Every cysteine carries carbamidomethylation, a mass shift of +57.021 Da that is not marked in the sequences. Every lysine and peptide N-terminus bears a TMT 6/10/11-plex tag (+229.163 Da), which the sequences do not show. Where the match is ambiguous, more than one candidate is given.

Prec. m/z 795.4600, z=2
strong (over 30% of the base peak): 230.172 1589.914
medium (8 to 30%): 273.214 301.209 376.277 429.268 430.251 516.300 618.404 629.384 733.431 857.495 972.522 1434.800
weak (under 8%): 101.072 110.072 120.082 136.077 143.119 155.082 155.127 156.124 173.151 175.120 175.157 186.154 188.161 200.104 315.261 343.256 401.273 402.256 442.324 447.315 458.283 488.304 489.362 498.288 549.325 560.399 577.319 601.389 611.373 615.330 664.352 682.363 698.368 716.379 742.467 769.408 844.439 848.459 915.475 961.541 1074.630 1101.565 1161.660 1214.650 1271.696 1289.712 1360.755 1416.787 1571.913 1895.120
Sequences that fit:
* AQSIIDDELK (firm)
Modifications: only the fixed ones
Chemical formula: C64[13C]8H122N14[15N]2O23
Monoisotopic mass: 1588.9078 Da
Mass error: -1.5 ppm
Share of listed intensity explained: 72%
Backbone bonds with an ion: 9 of 9
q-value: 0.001
Observed mass: 1588.905 Da
Stretches of unproven order: none
Ions assigned: 101.072 Q immonium, 230.172 cleaved tag, 273.214 a1+, 301.209 b1+, 376.277 y1+, 401.273 a2+, 429.268 b2+, 488.304 a3+, 489.362 y2+, 498.288 b3-H2O+, 516.300 b3+, 601.389 a4+, 611.373 b4-H2O+, 618.404 y3+, 629.384 b4+, 733.431 y4+, 742.467 b5+, 848.459 y5+, 857.495 b6+, 961.541 y6+, 972.522 b7+, 1074.630 y7+, 1101.565 b8+, 1161.660 y8+, 1214.650 b9+, 1289.712 y9+, 1589.914 precursor+

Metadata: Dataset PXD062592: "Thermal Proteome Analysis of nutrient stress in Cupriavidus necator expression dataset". The biological material was derived from Cupriavidus necator H16. Sample details: strain: H16; material: cells. Proteins were cut into peptides with trypsin. Spectrometer: Q Exactive. Where isotope peaks gave a fragment's charge, it was converted to its singly charged m/z.